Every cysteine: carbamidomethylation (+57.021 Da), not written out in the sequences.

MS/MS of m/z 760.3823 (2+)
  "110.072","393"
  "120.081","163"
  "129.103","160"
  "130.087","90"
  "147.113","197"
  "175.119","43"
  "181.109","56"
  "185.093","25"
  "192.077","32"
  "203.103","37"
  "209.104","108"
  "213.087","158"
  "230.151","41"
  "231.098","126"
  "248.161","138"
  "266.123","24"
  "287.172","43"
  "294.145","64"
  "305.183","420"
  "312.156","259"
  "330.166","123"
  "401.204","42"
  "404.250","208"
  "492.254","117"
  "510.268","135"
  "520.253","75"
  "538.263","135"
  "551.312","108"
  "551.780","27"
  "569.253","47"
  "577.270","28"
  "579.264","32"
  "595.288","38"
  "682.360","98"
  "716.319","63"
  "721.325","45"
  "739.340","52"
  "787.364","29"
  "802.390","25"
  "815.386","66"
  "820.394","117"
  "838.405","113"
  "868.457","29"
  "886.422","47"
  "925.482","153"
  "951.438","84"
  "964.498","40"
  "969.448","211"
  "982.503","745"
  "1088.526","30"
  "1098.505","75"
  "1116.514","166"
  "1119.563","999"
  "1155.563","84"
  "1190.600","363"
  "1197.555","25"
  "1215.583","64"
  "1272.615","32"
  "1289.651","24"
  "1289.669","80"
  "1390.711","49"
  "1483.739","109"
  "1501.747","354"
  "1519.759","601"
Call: ETVAHGGSVMFVGTK
Probability: 99%
Other contenders: none close
Formula: C66H106N18O21S
Precursor mass error: -0.0 ppm
Explained intensity: 85%
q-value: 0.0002
Observed mass: 1518.750 Da
Order not shown by the fragments: none
What each peak is:
* 147.113 = y1
* 248.161 = y2
* 305.183 = y3
* 404.250 = y4
* 682.360 = y6
* 868.457 = y8
* 925.482 = y9
* 982.503 = y10
* 1119.563 = y11
* 1190.600 = y12
* 1289.669 = y13
* 1390.711 = y14
* 231.098 = b2
* 330.166 = b3
* 401.204 = b4
* 538.263 = b5
* 595.288 = b6
* 739.340 = b8
* 838.405 = b9
* 969.448 = b10
* 1116.514 = b11
* 1215.583 = b12
* 1272.615 = b13
* 129.103 = y1-H2O
* 130.087 = y1-NH3
* 230.151 = y2-H2O
* 287.172 = y3-H2O
* 964.498 = y10-H2O
* 213.087 = b2-H2O
* 312.156 = b3-H2O
* 520.253 = b5-H2O
* 577.270 = b6-H2O
* 721.325 = b8-H2O
* 820.394 = b9-H2O
* 951.438 = b10-H2O
* 1098.505 = b11-H2O
* 203.103 = a2
* 510.268 = a5
* 1088.526 = a11
* 1519.759 = prec
* 181.109 = int AH-CO
* 209.104 = int AH
* 266.123 = int AHG
* 110.072 = imm H
* 120.081 = imm F

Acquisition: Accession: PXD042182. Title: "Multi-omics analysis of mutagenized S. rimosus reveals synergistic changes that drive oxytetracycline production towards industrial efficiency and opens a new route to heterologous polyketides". Species sampled: Streptomyces rimosus subsp. rimosus. Experimental condition: material: cells. Proteins were subjected to digestion with trypsin. MS used: Q Exactive HF. The peak lists were processed by MaxQuant, which moves fragments of known charge to their 1+ m/z.